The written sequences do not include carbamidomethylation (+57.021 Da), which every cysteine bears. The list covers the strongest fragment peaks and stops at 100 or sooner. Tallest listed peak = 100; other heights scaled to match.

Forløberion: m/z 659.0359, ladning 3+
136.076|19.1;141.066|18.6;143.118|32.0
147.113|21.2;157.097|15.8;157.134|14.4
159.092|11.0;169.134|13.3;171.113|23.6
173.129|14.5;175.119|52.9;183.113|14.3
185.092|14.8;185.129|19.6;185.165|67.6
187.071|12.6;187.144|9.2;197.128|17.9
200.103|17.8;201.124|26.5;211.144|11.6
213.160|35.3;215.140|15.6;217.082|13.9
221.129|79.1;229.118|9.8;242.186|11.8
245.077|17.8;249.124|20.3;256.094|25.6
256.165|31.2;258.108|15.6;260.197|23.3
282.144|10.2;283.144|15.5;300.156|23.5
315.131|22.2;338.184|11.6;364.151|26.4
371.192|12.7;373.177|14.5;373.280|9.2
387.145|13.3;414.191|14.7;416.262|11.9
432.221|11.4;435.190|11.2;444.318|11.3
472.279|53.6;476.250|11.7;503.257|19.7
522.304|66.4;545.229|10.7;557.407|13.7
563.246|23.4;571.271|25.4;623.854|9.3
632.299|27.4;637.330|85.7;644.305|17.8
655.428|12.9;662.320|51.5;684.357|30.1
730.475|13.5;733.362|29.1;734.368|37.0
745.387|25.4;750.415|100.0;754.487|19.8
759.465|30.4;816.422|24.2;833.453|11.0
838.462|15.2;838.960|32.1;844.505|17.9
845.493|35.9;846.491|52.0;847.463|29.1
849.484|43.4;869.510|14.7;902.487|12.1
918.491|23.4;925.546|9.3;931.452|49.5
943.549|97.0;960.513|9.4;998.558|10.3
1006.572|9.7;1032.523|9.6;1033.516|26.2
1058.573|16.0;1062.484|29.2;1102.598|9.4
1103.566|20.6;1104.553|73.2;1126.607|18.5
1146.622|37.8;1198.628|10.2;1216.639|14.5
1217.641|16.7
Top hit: LKVNSLVDEQVIDALYR
Probability: 0.99
Other candidates: none
PTMs: none; Molecular formula: C88H147N23O28; Error: +3.7 ppm; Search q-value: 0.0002; Taxon: Frankia alni; Neutral mass: 1974.086 Da; Residues whose order the peaks leave open: L1-K2, V3-V7, A14-L15
Labelled peaks: y6 at 750.42; y5 at 637.33; y4 at 522.30; y1 at 175.12; y7 at 849.48; b7 at 754.49; Y immonium at 136.08; b10 at 1126.61; b8 at 869.51; b2 at 242.19; y2 at 338.18; b9 at 998.56; y8-17 at 960.51
Probable co-eluting peptide: TFDAQVVGTDPSSDLAIIK [z=3] - y1 at 147.11; b2 at 249.12; y2 at 260.20; b3 at 364.15; y3 at 373.28; b4 at 435.19; y4 at 444.32; y5 at 557.41; b5 at 563.25; b6 at 662.32; y7 at 759.47; y8 at 846.49; y9 at 943.55; y10 at 1058.57; y12 at 1216.64

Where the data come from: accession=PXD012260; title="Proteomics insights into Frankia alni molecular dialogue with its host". Sample: Frankia alni ACN14a. Proteomic profiling of the nitrogen-fixing actinobacterium Frankia alni ACN14a to define proteins involved in its molecular dialogue with its actinorhizal plant host. Experimental condition: strain: ACN14a. Digestion of the proteins employed trypsin. Instrument used: Q Exactive.